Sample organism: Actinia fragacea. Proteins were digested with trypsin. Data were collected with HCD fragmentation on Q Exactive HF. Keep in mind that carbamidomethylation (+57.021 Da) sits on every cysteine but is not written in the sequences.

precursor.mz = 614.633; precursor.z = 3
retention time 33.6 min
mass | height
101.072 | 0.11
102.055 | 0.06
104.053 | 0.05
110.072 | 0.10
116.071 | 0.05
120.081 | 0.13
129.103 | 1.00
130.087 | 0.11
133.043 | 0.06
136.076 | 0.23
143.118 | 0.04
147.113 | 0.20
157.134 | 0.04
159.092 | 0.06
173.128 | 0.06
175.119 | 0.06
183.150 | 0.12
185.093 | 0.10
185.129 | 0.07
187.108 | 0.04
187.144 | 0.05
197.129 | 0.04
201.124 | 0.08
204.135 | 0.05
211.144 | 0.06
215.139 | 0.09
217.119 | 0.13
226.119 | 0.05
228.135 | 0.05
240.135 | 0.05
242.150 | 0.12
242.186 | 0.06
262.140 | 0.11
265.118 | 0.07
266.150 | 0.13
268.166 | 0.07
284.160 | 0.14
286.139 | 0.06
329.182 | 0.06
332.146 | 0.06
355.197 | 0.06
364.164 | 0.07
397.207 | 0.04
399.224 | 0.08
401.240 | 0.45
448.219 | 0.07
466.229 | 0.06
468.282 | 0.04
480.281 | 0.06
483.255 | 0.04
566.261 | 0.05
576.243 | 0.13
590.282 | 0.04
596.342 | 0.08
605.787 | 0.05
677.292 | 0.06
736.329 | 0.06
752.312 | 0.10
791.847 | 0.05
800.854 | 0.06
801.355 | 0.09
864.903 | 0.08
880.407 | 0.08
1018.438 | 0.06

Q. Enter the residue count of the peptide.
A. The peptide is 15 residues long.

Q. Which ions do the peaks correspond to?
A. y1 = 147.113 | y2 = 262.140 | y6 = 752.312 | y7 = 880.407 | y10 2+ = 590.282 | y12 2+ = 736.329 | y13 2+ = 800.854 | y14 2+ = 864.903 | b2 = 242.186 | y1-H2O = 129.103 | y1-NH3 = 130.087 | y13-H2O 2+ = 791.847 | imm E = 102.055 | imm M = 104.053 | imm Y = 136.076 | y13 2+ isotope = 801.355

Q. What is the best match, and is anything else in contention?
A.
#1 IKEYEDAIKTEMEDK	confident

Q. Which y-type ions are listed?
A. y1, y2, y6, y7, y10, y12, y13 and y14.

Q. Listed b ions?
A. b2.

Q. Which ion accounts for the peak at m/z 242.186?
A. m/z 242.186 is assigned as b2, that is, the first 2 residues (IK), charge 1+.

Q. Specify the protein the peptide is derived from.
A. Uncharacterized protein LOC116300186 (LOC116300186, A0A6P8I8H0, Actinia tenebrosa), residues 358 to 372.